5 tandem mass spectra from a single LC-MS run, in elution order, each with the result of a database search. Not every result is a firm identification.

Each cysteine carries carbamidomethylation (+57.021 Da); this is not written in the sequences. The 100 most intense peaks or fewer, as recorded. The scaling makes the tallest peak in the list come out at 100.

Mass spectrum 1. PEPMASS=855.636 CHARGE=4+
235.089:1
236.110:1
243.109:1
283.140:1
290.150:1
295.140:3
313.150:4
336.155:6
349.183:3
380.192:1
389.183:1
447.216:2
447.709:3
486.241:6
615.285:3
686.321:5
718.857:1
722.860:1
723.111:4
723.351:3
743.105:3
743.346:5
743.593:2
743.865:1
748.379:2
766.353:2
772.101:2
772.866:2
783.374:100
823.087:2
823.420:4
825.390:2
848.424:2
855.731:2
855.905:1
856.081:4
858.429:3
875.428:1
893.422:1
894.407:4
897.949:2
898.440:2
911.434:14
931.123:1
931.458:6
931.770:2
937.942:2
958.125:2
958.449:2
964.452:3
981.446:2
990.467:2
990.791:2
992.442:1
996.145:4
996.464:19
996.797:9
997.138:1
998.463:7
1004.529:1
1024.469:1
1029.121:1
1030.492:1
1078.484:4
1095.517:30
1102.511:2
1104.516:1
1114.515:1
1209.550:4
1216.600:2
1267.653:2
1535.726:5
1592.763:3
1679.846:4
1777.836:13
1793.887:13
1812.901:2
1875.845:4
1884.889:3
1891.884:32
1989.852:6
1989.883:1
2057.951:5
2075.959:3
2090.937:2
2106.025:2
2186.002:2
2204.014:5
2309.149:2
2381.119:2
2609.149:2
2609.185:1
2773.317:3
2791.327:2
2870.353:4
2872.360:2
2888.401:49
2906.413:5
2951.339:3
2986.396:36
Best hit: no reliable match
Precursor neutral mass: 3418.515 Da

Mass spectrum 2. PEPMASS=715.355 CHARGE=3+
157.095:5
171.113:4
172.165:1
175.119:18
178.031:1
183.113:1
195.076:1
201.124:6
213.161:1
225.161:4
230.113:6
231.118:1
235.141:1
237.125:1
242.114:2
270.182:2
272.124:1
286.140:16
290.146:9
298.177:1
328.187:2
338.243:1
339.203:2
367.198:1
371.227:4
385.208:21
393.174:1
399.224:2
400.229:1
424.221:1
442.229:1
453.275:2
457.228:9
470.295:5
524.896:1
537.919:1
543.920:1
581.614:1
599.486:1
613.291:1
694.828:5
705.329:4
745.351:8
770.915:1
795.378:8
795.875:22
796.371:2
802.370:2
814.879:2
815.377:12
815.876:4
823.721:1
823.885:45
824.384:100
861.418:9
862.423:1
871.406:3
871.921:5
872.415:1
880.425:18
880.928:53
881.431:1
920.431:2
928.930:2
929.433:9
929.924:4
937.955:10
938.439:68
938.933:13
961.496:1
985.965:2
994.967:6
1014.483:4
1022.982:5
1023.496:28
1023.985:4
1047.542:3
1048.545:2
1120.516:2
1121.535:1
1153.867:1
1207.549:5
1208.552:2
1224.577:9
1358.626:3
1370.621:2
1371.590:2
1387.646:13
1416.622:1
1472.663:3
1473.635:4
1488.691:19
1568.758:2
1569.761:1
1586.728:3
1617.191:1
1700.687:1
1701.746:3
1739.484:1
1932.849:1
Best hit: unidentified
Precursor neutral mass: 2143.043 Da

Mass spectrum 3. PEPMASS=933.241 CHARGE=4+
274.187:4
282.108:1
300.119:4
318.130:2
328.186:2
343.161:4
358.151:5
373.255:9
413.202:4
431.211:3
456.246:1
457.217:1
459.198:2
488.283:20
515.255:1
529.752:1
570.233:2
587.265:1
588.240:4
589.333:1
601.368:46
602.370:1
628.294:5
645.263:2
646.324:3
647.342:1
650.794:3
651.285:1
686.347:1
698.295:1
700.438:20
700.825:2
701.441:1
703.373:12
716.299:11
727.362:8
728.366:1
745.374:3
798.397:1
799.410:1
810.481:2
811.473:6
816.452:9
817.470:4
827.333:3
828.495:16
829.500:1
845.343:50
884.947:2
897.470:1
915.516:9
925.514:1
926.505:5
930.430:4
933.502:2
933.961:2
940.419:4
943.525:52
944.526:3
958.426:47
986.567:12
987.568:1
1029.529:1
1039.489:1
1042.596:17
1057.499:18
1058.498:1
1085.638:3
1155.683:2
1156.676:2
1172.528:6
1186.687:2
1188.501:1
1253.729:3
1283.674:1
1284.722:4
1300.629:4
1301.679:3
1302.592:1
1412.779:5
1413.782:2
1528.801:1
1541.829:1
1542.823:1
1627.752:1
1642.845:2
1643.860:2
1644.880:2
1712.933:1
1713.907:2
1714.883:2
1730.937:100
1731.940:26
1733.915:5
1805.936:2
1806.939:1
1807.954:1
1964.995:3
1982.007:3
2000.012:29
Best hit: unidentified
Precursor neutral mass: 3728.935 Da

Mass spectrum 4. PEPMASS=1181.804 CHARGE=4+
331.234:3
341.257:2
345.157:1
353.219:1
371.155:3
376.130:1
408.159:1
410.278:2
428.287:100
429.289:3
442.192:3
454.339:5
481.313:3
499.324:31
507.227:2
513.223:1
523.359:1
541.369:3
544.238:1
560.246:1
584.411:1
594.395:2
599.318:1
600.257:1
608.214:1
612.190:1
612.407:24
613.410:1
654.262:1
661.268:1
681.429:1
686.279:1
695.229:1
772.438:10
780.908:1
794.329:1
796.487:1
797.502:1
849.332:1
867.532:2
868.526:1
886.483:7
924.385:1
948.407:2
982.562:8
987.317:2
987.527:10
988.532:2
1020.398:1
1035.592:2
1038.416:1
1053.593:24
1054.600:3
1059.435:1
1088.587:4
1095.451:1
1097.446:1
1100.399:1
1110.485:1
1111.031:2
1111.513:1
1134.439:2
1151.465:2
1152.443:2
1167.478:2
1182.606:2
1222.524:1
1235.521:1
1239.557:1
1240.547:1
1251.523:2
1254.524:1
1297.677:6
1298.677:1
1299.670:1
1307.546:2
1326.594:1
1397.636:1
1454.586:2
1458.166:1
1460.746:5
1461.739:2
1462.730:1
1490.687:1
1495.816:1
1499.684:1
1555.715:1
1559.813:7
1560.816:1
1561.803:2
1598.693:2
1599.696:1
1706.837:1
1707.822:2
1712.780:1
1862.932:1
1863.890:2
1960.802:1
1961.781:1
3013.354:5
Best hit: no confident match
Precursor neutral mass: 4723.187 Da

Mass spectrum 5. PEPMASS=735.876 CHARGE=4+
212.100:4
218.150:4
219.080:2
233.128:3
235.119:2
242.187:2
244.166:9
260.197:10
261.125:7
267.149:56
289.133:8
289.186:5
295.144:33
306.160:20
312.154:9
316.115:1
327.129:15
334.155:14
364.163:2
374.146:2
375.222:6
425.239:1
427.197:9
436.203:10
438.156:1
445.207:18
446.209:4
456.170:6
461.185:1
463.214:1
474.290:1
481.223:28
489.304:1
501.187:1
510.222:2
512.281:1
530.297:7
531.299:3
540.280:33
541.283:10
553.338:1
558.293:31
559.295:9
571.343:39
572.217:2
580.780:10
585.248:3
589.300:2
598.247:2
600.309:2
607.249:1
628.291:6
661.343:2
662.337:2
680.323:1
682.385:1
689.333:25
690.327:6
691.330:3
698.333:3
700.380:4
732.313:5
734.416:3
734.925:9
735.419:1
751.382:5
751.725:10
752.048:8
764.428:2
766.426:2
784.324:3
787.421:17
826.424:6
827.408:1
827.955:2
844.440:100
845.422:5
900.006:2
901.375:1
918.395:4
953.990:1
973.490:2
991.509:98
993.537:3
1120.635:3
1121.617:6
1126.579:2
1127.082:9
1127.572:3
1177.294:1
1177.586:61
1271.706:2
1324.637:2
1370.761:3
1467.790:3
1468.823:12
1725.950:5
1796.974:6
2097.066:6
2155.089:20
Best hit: none found
Precursor neutral mass: 2939.475 Da
Part of the spectrum fits: FFWFGSEPVDLK (2+, m/z 736.37): y(2) 260.197, b(2) 295.144, y(3) 375.222, y(4) 474.290, b(3) 481.223, y(5) 571.343, b(4) 628.291, y(7) 787.421, y(8) 844.440, y(9) 991.509, y(10) 1177.586

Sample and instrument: The sample is from Sordaria macrospora. Protease for the digest: trypsin.